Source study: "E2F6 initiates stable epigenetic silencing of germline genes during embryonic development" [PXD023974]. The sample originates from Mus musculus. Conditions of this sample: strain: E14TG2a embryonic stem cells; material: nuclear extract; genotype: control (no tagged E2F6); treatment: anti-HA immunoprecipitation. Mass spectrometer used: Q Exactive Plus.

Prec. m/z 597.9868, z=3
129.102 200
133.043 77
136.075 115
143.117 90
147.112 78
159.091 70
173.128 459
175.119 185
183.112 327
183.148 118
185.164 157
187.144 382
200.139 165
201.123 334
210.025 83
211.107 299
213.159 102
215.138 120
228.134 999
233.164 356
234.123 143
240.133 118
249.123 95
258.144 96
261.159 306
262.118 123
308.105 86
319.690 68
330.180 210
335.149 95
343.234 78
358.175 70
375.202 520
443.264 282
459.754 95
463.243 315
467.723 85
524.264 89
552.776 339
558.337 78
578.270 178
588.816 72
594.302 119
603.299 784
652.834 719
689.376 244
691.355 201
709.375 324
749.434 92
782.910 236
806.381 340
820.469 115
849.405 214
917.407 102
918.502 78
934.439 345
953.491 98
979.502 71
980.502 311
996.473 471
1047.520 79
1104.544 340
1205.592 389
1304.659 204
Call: LNFIVTGLQDIDKC[+57.0215]R (almost certain)
Modified residues: carbamidomethylation on C14
Chemical formula: C78H130N22O24S
Error: +2.0 ppm
Intensity explained: 71%
Bond coverage: 13 of 14
Protein: Mediator of RNA polymerase II transcription subunit 10 (Med10, Q9CXU0)
Location: 41-55
Protein's organism: Mus musculus
Observed mass: 1790.939 Da
Ions assigned:
129.102 200 n/a
133.043 77 immonium C(cam)
136.075 115 n/a
143.117 90 n/a
147.112 78 n/a
159.091 70 n/a
173.128 459 VT-CO internal
175.119 185 y1+
183.112 327 VT-H2O internal
183.148 118 n/a
185.164 157 IV-CO internal
187.144 382 n/a
200.139 165 a2+
201.123 334 VT internal
210.025 83 n/a
211.107 299 b2-NH3+
213.159 102 IV internal
215.138 120 n/a
228.134 999 b2+
233.164 356 FI-CO internal
234.123 143 NF-CO internal
240.133 118 VTG-H2O internal
249.123 95 n/a
258.144 96 VTG internal
261.159 306 FI internal
262.118 123 NF internal
308.105 86 n/a
319.690 68 n/a
330.180 210 n/a
335.149 95 y2+
343.234 78 n/a
358.175 70 b3-NH3+
375.202 520 b3+
443.264 282 n/a
459.754 95 n/a
463.243 315 y3+
467.723 85 y7++
524.264 89 y8++
552.776 339 y9++
558.337 78 n/a
578.270 178 y4+
588.816 72 n/a
594.302 119 n/a
603.299 784 y10++
652.834 719 y11++
689.376 244 n/a
691.355 201 y5+
709.375 324 y12++
749.434 92 n/a
782.910 236 y13++
806.381 340 y6+
820.469 115 n/a
849.405 214 n/a
917.407 102 y7-NH3+
918.502 78 n/a
934.439 345 y7+
953.491 98 n/a
979.502 71 n/a
980.502 311 n/a
996.473 471 n/a
1047.520 79 y8+
1104.544 340 y9+
1205.592 389 y10+
1304.659 204 y11+